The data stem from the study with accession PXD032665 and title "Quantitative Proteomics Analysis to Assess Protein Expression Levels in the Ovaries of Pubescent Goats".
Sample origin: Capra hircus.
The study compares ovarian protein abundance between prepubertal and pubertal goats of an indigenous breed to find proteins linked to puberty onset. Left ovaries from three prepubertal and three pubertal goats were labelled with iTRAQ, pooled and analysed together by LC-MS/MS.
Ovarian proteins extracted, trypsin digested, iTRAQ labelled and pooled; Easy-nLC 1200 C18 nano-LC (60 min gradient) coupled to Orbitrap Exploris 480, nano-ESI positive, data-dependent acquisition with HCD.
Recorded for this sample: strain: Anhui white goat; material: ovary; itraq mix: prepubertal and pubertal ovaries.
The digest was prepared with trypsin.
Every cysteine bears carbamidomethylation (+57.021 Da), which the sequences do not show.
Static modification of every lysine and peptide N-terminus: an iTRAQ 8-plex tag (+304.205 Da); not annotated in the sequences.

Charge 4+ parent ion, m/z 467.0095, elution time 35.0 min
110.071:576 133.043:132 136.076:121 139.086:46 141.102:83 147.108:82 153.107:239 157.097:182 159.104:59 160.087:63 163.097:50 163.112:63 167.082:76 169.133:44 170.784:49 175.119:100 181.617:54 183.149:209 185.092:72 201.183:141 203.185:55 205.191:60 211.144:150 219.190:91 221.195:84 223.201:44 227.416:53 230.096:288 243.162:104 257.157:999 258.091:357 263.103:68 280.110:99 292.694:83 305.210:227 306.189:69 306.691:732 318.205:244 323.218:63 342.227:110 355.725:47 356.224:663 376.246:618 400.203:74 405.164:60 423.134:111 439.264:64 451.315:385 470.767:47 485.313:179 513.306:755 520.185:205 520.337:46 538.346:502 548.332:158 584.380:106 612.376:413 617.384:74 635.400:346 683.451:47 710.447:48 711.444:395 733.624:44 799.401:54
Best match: AHVVPCFDPSK
Probability: 0.99
Modifications: only the fixed ones
Calculated monoisotopic mass: 1864.0127 Da
Precursor mass error: -2.0 ppm
Explained intensity: 74%
Backbone bonds with an ion: 7 of 10
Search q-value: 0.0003
Precursor neutral mass: 1864.009 Da
Labelled peaks: 110.071 is H immonium; 133.043 is C(cam) immonium; 157.097 is internal PS-CO; 167.082 is internal PS-H2O; 185.092 is internal PS; 230.096 is internal PC-CO; 257.157 is b2++; 258.091 is internal PC; 263.103 is internal FD; 305.210 is intact tag; 306.691 is b3++; 318.205 is y3++; 356.224 is b4++; 376.246 is b1; 423.134 is internal CFD; 451.315 is y1; 485.313 is a2; 513.306 is b2; 520.185 is internal PCFD; 520.337 is y2-H2O; 538.346 is y2; 584.380 is a3; 612.376 is b3; 617.384 is y3-H2O; 635.400 is y3; 683.451 is a4; 711.444 is b4